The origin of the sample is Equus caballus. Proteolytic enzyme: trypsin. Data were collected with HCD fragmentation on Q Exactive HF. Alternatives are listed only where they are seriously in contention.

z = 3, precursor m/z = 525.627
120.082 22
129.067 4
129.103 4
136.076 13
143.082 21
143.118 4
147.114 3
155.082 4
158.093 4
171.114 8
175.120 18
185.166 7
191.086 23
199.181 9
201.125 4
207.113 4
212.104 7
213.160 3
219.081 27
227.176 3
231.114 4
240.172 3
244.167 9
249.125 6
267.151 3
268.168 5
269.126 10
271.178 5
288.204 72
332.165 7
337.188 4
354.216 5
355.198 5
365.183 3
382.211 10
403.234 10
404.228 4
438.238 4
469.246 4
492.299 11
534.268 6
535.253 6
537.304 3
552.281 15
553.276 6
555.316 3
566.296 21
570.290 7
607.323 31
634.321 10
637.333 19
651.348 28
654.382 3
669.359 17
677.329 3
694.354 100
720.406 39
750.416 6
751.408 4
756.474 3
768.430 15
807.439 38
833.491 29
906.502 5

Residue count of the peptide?
Peptide length = 15 residues.

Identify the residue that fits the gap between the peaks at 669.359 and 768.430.
The difference is 99.071, which corresponds to valine (V), residue mass 99.068.

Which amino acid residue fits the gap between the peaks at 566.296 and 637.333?
Delta = 71.037; match: alanine (A) (residue mass 71.037).

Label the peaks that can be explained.
175.12: y1 +R, 288.20: y2 +L, 403.23: y3 +D, 566.30: y4 +Y, 637.33: y5 +A, 694.35: y6 +G, 807.44: y7 +L, 906.50: y8 +V, 212.10: b2 +NP, 269.13: b3 +G, 382.21: b4 +I, 469.25: b5 +S, 570.29: b6 +T, 669.36: b7 +V, 768.43: b8 +V, 158.09: y1-NH3, 271.18: y2-NH3, 677.33: y6-NH3, 365.18: b4-NH3, 552.28: b6-H2O, 651.35: b7-H2O, 750.42: b8-H2O, 751.41: b8-NH3, 354.22: a4, 129.07: int. GA, 143.12: int. GI-CO, 155.08: int. PG, 171.11: int. GI, 185.17: int. VL-CO, 201.13: int. IS, 213.16: int. VL, 268.17: int. PGI, 355.20: int. PGIS, 555.32: int. PGISTV, 136.08: imm Y

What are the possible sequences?
NPGISTVVLGAYDLR
ID confidence: 0.99

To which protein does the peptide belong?
Azurocidin (AZU1, A0A3Q2HZX9), residues 73 to 87.